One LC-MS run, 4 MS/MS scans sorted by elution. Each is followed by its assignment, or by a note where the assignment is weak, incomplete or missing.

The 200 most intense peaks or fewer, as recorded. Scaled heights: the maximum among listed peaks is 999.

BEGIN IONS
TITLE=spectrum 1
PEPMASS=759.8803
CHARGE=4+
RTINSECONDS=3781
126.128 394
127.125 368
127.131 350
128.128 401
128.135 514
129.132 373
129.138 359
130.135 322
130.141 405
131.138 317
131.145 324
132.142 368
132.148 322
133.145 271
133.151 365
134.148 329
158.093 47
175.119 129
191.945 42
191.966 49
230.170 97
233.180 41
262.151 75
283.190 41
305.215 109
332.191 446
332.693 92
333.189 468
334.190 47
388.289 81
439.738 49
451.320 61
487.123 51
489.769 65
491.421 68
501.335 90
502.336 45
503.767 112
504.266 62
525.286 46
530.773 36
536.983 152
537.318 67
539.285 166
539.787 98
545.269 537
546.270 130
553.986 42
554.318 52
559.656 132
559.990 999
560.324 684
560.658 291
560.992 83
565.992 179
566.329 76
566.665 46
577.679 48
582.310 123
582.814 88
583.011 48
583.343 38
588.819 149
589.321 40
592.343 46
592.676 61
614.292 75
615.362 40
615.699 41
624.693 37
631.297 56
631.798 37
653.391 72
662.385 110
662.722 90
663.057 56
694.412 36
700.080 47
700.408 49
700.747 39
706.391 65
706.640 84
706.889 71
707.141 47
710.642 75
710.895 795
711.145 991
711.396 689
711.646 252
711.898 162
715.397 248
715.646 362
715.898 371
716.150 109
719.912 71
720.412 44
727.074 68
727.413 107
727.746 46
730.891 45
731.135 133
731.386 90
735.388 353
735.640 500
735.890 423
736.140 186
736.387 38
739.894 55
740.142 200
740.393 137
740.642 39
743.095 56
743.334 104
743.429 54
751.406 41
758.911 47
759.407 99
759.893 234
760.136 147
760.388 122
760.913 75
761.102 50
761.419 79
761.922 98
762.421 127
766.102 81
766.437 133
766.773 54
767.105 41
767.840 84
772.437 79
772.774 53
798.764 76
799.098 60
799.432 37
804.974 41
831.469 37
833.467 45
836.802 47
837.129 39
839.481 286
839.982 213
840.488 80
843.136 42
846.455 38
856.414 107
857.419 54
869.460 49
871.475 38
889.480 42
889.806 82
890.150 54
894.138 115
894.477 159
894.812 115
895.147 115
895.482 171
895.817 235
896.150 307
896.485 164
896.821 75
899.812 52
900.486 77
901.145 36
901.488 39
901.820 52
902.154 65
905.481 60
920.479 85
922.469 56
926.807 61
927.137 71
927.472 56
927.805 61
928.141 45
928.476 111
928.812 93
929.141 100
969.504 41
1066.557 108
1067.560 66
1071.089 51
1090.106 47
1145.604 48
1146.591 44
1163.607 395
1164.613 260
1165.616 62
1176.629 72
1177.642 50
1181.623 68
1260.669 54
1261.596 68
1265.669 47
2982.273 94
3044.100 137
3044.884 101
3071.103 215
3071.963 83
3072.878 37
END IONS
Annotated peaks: reporter (126.13), reporter (127.13), reporter (127.13), reporter (128.13), reporter (128.14), reporter (129.13), reporter (129.14), reporter (130.14), reporter (130.14), reporter (131.14), reporter (131.15), reporter (132.14), reporter (132.15), reporter (133.15), reporter (133.15), reporter (134.15), y1-NH3 (158.09), y1 (175.12), y2 (262.15), whole tag (305.22), b3^2+ (332.19), b3^2+ M+1 (332.69), y3 (333.19), y3 M+1 (334.19), b5^2+ (439.74), b6^2+ (503.77), b6^2+ M+1 (504.27), b7-NH3^2+ (530.77), b9^3+ (536.98), b9^3+ M+1 (537.32), b7^2+ (539.29), b7^2+ M+1 (539.79), y5 (545.27), y5 M+1 (546.27), y11-H3PO4^2+ (582.31), y11-H3PO4^2+ M+1 (582.81), b8^2+ (588.82), b8^2+ M+1 (589.32), y6-H3PO4 (614.29), y11^2+ (631.30), y11^2+ M+1 (631.80), prec-H3PO4^4+ (735.39), prec-H3PO4^4+ M+1 (735.64), prec-H3PO4^4+ M+2 (735.89), prec-H3PO4^4+ M+3 (736.14), y7-H3PO4 (743.33), b9^2+ (804.97), b10-H3PO4^2+ (839.48), b10-H3PO4^2+ M+1 (839.98), b10-H3PO4^2+ M+2 (840.49), y8-H3PO4 (856.41), y8-H3PO4 M+1 (857.42), b11-NH3^2+ (928.48), y9-H3PO4 (969.50), y10-H3PO4 (1066.56), y10-H3PO4 M+1 (1067.56), y11-H3PO4 (1163.61), y11-H3PO4 M+1 (1164.61), y11-H3PO4 M+2 (1165.62), b8 (1176.63), b8 M+1 (1177.64)
Candidate: (tmtpro)-RSDSQQAVK(tmtpro)S(ph)PPLLES(ph)PDASR (high)
Calculated mass: 3035.4975 Da
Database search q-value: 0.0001
Protein's organism: Mus musculus
Precursor neutral mass: 3035.492 Da
Residues whose order the peaks leave open: R1-D3, S4-Q5, P11-S16, P17-D18

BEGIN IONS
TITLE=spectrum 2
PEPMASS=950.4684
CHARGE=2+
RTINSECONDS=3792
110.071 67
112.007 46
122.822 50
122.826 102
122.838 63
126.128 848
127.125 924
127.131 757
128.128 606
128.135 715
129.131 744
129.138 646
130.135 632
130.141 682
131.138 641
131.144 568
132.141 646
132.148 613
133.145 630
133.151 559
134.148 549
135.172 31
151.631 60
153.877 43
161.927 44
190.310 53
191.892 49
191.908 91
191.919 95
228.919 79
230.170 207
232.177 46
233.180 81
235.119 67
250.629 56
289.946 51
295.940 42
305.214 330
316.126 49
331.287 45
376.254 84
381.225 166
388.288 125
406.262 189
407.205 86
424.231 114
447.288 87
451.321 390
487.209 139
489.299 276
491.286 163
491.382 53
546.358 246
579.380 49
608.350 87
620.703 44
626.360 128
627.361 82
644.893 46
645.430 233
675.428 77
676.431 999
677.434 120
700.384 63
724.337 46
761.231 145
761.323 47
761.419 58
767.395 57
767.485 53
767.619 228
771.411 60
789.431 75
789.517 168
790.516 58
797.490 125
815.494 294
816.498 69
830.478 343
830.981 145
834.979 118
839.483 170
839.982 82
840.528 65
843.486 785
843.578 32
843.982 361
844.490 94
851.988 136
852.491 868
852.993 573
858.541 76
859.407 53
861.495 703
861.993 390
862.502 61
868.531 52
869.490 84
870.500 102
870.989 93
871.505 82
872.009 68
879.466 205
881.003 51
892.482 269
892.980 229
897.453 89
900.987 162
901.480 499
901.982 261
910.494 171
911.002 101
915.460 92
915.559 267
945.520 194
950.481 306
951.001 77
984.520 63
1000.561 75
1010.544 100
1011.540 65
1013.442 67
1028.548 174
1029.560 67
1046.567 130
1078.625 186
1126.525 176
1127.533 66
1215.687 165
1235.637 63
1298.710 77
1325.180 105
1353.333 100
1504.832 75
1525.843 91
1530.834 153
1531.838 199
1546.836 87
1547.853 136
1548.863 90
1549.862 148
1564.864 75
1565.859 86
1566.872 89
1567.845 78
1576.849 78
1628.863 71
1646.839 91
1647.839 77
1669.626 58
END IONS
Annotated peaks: H immonium (110.07), reporter (126.13), reporter (127.13), reporter (127.13), reporter (128.13), reporter (128.14), reporter (129.13), reporter (129.14), reporter (130.14), reporter (130.14), reporter (131.14), reporter (131.14), reporter (132.14), reporter (132.15), reporter (133.15), reporter (133.15), reporter (134.15), whole tag (305.21), b1 (406.26), y1 (451.32), b2-H3PO4 (489.30), y2 (579.38), y8-H3PO4^2+ (608.35), b3-H3PO4 (626.36), b3-H3PO4 M+1 (627.36), y3 (676.43), y3 M+1 (677.43), b3 (724.34), y4 (789.52), y4 M+1 (790.52), y5-H3PO4 (858.54), prec-H3PO4^2+ (901.48), prec-H3PO4^2+ M+1 (901.98), y6-H3PO4 (915.56), b6-H3PO4 (1013.44), y7-H3PO4 (1078.63), b7-H3PO4 (1126.53), b7-H3PO4 M+1 (1127.53), y8-H3PO4 (1215.69)
Candidate: (tmtpro)-TT(ph)HYGS(ph)LPQK(tmtpro) (high)
Calculated mass: 1898.9190 Da
Protein's organism: Mus musculus
Precursor neutral mass: 1898.922 Da
Residues whose order the peaks leave open: T2-H3, Y4-S6

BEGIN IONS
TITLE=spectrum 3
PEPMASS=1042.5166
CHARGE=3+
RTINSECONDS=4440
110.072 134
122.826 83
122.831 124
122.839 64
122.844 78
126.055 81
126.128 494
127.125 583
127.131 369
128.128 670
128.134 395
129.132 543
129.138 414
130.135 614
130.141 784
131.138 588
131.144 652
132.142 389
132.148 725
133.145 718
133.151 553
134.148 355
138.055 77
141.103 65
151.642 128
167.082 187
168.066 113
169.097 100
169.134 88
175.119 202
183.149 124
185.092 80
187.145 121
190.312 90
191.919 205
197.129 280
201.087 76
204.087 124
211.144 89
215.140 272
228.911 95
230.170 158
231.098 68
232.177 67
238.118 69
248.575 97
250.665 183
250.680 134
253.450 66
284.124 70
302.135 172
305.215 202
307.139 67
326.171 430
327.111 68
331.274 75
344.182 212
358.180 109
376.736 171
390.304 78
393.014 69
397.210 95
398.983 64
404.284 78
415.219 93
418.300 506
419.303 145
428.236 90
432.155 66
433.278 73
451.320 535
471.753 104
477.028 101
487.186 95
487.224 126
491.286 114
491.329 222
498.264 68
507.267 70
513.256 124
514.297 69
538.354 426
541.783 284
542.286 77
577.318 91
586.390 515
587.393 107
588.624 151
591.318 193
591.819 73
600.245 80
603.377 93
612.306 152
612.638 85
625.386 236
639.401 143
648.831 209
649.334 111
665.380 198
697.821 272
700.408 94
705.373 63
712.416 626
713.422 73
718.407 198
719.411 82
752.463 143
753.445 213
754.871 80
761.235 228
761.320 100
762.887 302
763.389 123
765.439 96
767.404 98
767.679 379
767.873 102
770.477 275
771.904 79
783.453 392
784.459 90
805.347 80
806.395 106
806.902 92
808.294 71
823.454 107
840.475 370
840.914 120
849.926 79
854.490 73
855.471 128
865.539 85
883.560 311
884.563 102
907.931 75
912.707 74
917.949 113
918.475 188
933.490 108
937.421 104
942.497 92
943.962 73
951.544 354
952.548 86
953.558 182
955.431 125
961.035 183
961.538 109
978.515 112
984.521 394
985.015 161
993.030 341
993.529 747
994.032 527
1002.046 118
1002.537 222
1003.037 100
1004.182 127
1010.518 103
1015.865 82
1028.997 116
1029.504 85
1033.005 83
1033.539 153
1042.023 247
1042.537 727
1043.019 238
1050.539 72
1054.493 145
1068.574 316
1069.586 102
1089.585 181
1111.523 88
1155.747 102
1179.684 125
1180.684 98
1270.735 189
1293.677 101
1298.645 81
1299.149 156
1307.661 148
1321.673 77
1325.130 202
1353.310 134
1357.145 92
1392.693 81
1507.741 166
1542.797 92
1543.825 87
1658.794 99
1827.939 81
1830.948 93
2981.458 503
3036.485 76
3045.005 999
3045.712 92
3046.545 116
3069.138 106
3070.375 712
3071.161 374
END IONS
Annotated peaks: H immonium (110.07), reporter (126.13), reporter (127.13), reporter (127.13), reporter (128.13), reporter (128.13), reporter (129.13), reporter (129.14), reporter (130.14), reporter (130.14), reporter (131.14), reporter (131.14), reporter (132.14), reporter (132.15), reporter (133.15), reporter (133.15), reporter (134.15), whole tag (305.22), b5^2+ (428.24), y1 (451.32), b6^2+ (471.75), b7-H2O^2+ (498.26), b7^2+ (507.27), y2 (538.35), b8-H3PO4^2+ (541.78), b8-H3PO4^2+ M+1 (542.29), b9-H3PO4^2+ (591.32), b9-H3PO4^2+ M+1 (591.82), b3 (603.38), y3 (639.40), b10-H3PO4^2+ (648.83), b10-H3PO4^2+ M+1 (649.33), b10^2+ (697.82), b11-H3PO4^2+ (705.37), b4 (718.41), b4 M+1 (719.41), y4 (753.45), b12-H3PO4^2+ (762.89), b12-H3PO4^2+ M+1 (763.39), b13-H3PO4^2+ (806.40), b13-H3PO4^2+ M+1 (806.90), y5-NH3 (823.45), y5 (840.48), b14-H3PO4^2+ (849.93), b5 (855.47), b6 (942.50), b16-H3PO4^2+ (943.96), y6 (953.56)
Candidate: (tmtpro)-GLQDHSAS(ph)VDLDSSTSSTLSNTSK(tmtpro) (fairly high); (tmtpro)-GLQDHS(ph)ASVDLDSSTSSTLSNTSK(tmtpro) (very low)
The site of the modification is ambiguous.
Calculated mass: 3124.5058 Da
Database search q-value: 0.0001
Protein's organism: Mus musculus
Precursor neutral mass: 3124.528 Da
Residues whose order the peaks leave open: G1-Q3, S8-D10, L11-T18

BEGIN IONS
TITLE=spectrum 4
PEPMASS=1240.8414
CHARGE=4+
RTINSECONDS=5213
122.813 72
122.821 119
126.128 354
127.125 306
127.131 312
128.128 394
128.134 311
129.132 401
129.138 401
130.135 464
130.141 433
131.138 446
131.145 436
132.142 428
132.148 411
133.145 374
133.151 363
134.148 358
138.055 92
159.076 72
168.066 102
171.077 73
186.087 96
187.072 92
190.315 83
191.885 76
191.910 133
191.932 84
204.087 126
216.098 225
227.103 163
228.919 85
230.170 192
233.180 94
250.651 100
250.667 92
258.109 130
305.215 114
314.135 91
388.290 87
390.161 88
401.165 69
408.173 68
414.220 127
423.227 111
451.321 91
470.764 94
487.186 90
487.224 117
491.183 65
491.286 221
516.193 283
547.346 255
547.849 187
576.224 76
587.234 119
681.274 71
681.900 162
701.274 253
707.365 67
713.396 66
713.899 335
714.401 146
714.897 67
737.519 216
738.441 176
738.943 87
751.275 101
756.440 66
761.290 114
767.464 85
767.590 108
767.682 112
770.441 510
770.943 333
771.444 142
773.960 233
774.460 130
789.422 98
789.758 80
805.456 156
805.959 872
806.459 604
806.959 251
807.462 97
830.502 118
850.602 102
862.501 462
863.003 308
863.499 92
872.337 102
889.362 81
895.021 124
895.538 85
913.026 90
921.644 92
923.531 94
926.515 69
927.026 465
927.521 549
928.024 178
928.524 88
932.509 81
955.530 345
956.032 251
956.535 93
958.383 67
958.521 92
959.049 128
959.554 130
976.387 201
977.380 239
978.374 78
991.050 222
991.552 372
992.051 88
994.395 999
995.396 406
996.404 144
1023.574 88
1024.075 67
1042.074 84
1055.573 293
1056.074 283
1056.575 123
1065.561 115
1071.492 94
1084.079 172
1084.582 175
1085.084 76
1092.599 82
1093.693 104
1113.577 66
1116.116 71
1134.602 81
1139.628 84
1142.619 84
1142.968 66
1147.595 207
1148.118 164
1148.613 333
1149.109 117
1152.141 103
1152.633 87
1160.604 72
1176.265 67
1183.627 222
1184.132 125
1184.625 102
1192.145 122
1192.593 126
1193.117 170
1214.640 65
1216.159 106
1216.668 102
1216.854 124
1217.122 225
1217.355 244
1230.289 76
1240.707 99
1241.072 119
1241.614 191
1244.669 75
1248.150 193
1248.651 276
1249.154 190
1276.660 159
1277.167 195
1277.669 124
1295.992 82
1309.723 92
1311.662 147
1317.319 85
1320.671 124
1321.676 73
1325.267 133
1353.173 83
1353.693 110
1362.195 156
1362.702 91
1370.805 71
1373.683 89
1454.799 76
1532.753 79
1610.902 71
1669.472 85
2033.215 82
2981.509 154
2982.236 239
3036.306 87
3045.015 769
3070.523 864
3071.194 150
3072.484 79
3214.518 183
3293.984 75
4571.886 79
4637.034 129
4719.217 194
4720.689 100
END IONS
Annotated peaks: reporter (126.13), reporter (127.13), reporter (127.13), reporter (128.13), reporter (128.13), reporter (129.13), reporter (129.14), reporter (130.14), reporter (130.14), reporter (131.14), reporter (131.15), reporter (132.14), reporter (132.15), reporter (133.15), reporter (133.15), reporter (134.15), EGA internal (258.11), whole tag (305.22), PES internal (314.14), y4-H2O (390.16), PESS internal (401.17), y4 (408.17), PESSD internal (516.19), b5^2+ (547.35), b5^2+ M+1 (547.85), y6-H2O (576.22), PESSDA internal (587.23), y7 (681.27), b8^2+ (713.90), b8^2+ M+1 (714.40), b8^2+ M+2 (714.90), b1 (737.52), y8-NH3 (751.28), b9^2+ (770.44), b9^2+ M+1 (770.94), b9^2+ M+2 (771.44), b10^2+ (805.96), b10^2+ M+1 (806.46), b10^2+ M+2 (806.96), b10^2+ M+3 (807.46), b2 (850.60), b11^2+ (862.50), b11^2+ M+1 (863.00), b11^2+ M+2 (863.50), b3 (921.64), b12^2+ (927.03), b12^2+ M+1 (927.52), b12^2+ M+2 (928.02), b12^2+ M+3 (928.52), PDK(tmtpro)EAS internal (932.51), b13^2+ (955.53), b13^2+ M+1 (956.03), b13^2+ M+2 (956.54), y10-H2O (976.39), y10-NH3 (977.38), b14^2+ (991.05), b14^2+ M+1 (991.55), b14^2+ M+2 (992.05), y10 (994.40), y10 M+1 (995.40), y10 M+2 (996.40), b15^2+ (1055.57), b15^2+ M+1 (1056.07), b15^2+ M+2 (1056.58), b16^2+ (1084.08), b16^2+ M+1 (1084.58), b16^2+ M+2 (1085.08), b5 (1093.69), b17^2+ (1148.12), b17^2+ M+1 (1148.61), b17^2+ M+2 (1149.11), b18^2+ (1183.63), b18^2+ M+1 (1184.13), b18^2+ M+2 (1184.63), b19^2+ (1248.15), b19^2+ M+1 (1248.65), b19^2+ M+2 (1249.15), b20^2+ (1276.66), b20^2+ M+1 (1277.17), b20^2+ M+2 (1277.67), b21-NH3^2+ (1311.66), b10 (1610.90)
Candidate: (tmtpro)-K(tmtpro)LAGDM(ox)GELALEGAEGQAEGST(ph)PDK(tmtpro)EASSQPESSDANTSS (very low); (tmtpro)-K(tmtpro)LAGDM(ox)GELALEGAEGQAEGSTPDK(tmtpro)EAS(ph)SQPESSDANTSS (very low); (tmtpro)-K(tmtpro)LAGDM(ox)GELALEGAEGQAEGS(ph)TPDK(tmtpro)EASSQPESSDANTSS (very low); (tmtpro)-K(tmtpro)LAGDM(ox)GELALEGAEGQAEGSTPDK(tmtpro)EASS(ph)QPESSDANTSS (very low)
The site of the modification is ambiguous.
Protein's organism: Mus musculus
Precursor neutral mass: 4959.336 Da

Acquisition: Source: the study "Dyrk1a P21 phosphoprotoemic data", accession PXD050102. Biological source: Mus musculus. Recorded for this sample: material: whole brain; time: postnatal day 21; extract: phosphopeptide immunoaffinity enrichment. Digestion was done with trypsin. Peptides were fragmented with HCD and the spectra were recorded on Orbitrap Fusion.